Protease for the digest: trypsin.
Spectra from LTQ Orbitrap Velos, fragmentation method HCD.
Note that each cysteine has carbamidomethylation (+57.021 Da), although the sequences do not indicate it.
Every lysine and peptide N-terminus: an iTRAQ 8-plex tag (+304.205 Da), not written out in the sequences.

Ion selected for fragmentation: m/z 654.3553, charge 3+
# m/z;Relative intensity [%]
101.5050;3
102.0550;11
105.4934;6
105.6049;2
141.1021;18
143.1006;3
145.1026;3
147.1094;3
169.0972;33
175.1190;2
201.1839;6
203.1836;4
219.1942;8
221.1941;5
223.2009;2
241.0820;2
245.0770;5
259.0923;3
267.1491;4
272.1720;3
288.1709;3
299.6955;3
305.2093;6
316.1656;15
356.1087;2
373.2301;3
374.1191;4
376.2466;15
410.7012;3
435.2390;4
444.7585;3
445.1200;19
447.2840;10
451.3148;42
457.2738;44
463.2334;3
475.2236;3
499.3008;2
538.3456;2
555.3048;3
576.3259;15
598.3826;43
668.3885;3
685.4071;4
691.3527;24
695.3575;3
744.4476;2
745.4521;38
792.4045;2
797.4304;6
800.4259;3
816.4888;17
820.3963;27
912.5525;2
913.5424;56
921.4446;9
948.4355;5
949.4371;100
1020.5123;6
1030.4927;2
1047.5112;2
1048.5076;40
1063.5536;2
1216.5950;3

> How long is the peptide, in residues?
The peptide is 12 residues long.

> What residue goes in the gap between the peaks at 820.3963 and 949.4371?
The two peaks differ by 129.0408; this matches glutamate (E), residue mass 129.0426.

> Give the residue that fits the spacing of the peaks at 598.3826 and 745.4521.
Here the gap is 147.0695, a match for phenylalanine (F) with its residue mass of 147.0684.

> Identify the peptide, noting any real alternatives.
AAEDEEVPAFFK
Reliability: 99%

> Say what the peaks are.
- y1, 451.31
- y2, 598.38
- y2 2+, 299.70
- y3, 745.45
- y3 2+, 373.23
- y4, 816.49
- y5, 913.54
- y5 2+, 457.27
- b1, 376.25
- b2, 447.28
- b3, 576.33
- b4, 691.35
- b5, 820.40
- b6, 949.44
- b7, 1048.51
- b9, 1216.60
- b7-H2O, 1030.49
- a5, 792.40
- a6, 921.44
- a7, 1020.51
- PA-CO internal, 141.10
- PA internal, 169.10
- EE-H2O internal, 241.08
- ED internal, 245.08
- EE internal, 259.09
- PAF internal, 316.17
- EDE-H2O internal, 356.11
- EDE internal, 374.12
- PAFF internal, 463.23
- Imm-E, 102.06
- intact tag, 305.21

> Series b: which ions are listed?
b1, b2, b3, b4, b5, b6, b7 and b9.

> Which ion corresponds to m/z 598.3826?
The peak at m/z 598.3826 is assigned to y2, which represents the last 2 residues (FK), charge 1+.

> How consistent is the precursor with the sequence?
The calculated m/z is 654.3540, so the error is +1.9 ppm.

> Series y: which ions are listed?
y1, y2, y3, y4 and y5.